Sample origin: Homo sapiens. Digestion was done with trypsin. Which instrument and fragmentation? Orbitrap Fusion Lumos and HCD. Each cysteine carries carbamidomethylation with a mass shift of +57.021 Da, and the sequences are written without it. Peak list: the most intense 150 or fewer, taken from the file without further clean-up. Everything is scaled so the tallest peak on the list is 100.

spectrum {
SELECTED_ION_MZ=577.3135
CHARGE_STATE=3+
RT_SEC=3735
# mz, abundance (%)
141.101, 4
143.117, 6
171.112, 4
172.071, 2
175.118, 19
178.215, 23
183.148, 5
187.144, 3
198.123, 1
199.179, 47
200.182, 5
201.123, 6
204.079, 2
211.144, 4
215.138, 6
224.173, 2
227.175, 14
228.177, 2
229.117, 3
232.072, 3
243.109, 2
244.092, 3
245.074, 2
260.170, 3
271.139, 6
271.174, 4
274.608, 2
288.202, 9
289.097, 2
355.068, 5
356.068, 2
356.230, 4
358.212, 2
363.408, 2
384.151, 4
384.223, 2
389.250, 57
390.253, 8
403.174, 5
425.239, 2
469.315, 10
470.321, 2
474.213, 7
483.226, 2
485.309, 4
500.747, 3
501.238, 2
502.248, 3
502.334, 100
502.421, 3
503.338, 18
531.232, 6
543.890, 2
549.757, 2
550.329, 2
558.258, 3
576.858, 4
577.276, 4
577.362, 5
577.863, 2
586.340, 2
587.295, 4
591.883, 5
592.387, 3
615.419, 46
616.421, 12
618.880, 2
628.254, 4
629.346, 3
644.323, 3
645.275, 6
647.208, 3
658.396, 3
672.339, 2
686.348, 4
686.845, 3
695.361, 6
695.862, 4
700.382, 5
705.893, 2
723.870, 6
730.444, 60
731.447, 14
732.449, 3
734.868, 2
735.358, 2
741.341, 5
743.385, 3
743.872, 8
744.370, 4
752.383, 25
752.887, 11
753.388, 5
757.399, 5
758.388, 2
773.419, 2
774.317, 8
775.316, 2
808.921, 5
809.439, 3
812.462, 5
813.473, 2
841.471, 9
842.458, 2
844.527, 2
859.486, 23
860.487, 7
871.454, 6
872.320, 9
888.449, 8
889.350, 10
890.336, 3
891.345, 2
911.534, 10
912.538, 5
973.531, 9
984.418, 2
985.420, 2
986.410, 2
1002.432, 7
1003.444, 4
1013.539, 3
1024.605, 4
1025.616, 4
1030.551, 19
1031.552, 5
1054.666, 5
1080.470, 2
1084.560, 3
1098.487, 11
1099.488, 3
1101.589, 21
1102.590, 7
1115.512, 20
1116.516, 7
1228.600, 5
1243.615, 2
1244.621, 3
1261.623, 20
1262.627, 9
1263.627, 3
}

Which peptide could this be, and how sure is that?
* ILK(+114.04)CAGNEDIITLR 0.99

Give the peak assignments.
y4+ at 502.334; y6+ at 730.444; y3+ at 389.250; a2+ at 199.179; y5+ at 615.419; y12++ at 752.383; y7+ at 859.486; y10+ at 1101.589; y11+ at 1261.623; b9+ at 1115.512; y9+ at 1030.551; y1+ at 175.118; y4+ isotope at 503.338; b2+ at 227.175; y6+ isotope at 731.447; y5+ isotope at 616.421; y12++ isotope at 752.887; b9-NH3+ at 1098.487; b3+ at 469.315; y8+ at 973.531; y2+ at 288.202; y11+ isotope at 1262.627; y7-H2O+ at 841.471; y3+ isotope at 390.253; y12-NH3++ at 743.872; y10+ isotope at 1102.590; b9+ isotope at 1116.516; y7+ isotope at 860.487; int. K(+114.04)CA at 474.213; int. DI-CO at 201.123; int. IT at 215.138; int. K(+114.04)CAG at 531.232; b7+ at 871.454; y9+ isotope at 1031.552; b5+ at 700.382; b6+ at 757.399; y12++ 2nd isotope at 753.388; y13++ at 808.921; b10+ at 1228.600; int. K(+114.04)C at 403.174; a2+ isotope at 200.182; int. LK(+114.04) at 356.230; y4-NH3+ at 485.309; y2-NH3+ at 271.174; int. LK(+114.04)CA at 587.295; y12-NH3++ isotope at 744.370; y6+ 2nd isotope at 732.449; y11+ 2nd isotope at 1263.627; y10-NH3+ at 1084.560; y11-H2O+ isotope at 1244.621; b9-NH3+ isotope at 1099.488; b9++ at 558.258; int. NE at 244.092; y12-H2O++ at 743.385; int. IT-CO at 187.144; int. DI at 229.117; b8++ at 500.747; b4+ at 629.346; y11-H2O+ at 1243.615; y7-NH3+ at 842.458; int. CAG at 289.097; int. AGN at 243.109; int. GN at 172.071; b3+ isotope at 470.321; b2+ isotope at 228.177

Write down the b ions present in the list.
b2, b3, b4, b5, b6, b7, b8, b9 and b10.

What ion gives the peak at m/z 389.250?
The ion observed at m/z 389.250 is y3+. It represents the last 3 residues (TLR), charge 1+.